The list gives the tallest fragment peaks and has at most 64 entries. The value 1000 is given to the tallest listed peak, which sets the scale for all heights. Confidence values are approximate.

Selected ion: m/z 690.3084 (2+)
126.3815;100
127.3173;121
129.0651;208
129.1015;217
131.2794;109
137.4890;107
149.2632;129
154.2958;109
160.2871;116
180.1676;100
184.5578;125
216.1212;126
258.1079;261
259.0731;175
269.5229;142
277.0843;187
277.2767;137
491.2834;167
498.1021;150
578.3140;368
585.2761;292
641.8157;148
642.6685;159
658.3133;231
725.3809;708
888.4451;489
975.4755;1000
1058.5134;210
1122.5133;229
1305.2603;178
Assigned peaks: 975.4755 is y8, 725.3809 is y6, 888.4451 is y7, 578.3140 is y5, 258.1079 is b3, 658.3133 is prec-CH4SO^2, 1122.5133 is y9, 129.1015 is y1-H2O, 1058.5134 is y9-CH4SO, 129.0651 is b2, 277.0843 is int. EM(ox), 259.0731 is int. EM(ox)-H2O, 491.2834 is y4
Match: GAEM(ox)SYFSSKEK, 0.99
Mods: oxidation on M4; Calculated monoisotopic mass: 1378.6075 Da; Error: -3.8 ppm; Bond coverage: 7 of 11; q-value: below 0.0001; Source protein: Dipeptidyl-peptidase (Fjoh_0416, A5FMW8); Protein positions: 487-498; Organism: Flavobacterium johnsoniae; Order taken from the database: G1-A2, S9-K12

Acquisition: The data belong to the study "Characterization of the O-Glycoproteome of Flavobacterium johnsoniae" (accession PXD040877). The sample under study is from Flavobacterium johnsoniae UW101. Experimental condition: strain: UW101; extract: SDS-PAGE gel bands, trypsin digest. The protein sample was treated with trypsin for digestion. The data come from Orbitrap Fusion Lumos.